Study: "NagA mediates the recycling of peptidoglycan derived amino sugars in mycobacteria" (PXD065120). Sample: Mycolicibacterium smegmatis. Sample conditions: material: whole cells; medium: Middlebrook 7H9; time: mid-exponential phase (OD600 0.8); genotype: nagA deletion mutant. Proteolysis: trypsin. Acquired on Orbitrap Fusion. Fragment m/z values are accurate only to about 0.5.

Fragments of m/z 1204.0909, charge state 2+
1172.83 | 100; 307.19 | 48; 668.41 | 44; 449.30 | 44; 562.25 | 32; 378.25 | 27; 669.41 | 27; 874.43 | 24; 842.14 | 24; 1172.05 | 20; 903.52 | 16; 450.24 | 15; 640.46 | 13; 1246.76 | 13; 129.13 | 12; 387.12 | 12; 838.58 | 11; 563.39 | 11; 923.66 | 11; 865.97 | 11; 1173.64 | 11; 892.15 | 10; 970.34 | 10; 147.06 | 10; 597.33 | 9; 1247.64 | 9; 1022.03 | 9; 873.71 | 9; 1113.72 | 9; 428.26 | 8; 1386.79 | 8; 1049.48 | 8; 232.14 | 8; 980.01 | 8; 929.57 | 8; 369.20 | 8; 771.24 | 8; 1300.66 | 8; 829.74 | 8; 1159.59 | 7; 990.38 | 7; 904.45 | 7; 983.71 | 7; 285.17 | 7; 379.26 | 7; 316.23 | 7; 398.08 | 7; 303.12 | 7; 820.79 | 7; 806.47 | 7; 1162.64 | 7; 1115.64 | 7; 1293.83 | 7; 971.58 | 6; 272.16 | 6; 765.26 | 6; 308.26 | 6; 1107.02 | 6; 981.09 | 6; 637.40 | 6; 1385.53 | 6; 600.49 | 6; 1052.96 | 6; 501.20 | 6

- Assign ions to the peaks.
  307.19 is y2; 668.41 is b6; 449.30 is y4; 562.25 is y5; 378.25 is y3; 450.24 is y4+i; 640.46 is a6; 1246.76 is b12; 129.13 is y1-H2O; 387.12 is b3; 838.58 is b16²⁺; 563.39 is y5+i; 923.66 is b18²⁺; 147.06 is y1; 597.33 is b5; 1247.64 is b12+i; 1386.79 is a14; 980.01 is b19²⁺; 369.20 is b3-H2O; 1159.59 is b11; 379.26 is y3+i; 765.26 is b7

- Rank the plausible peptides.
  1) TREPLAPYGSSSPAM(+15.99)NAVIAAC(+57.02)K, 99%

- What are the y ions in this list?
  y1, y2, y3, y4 and y5.

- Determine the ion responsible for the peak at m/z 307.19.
  That's y2 at m/z 307.19, in other words the last 2 residues (CK), charge 1+.

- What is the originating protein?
  Adenosylmethionine--8-amino-7-oxononanoate transaminase (MSMEG_2450, A0QV52), residues 394 to 416.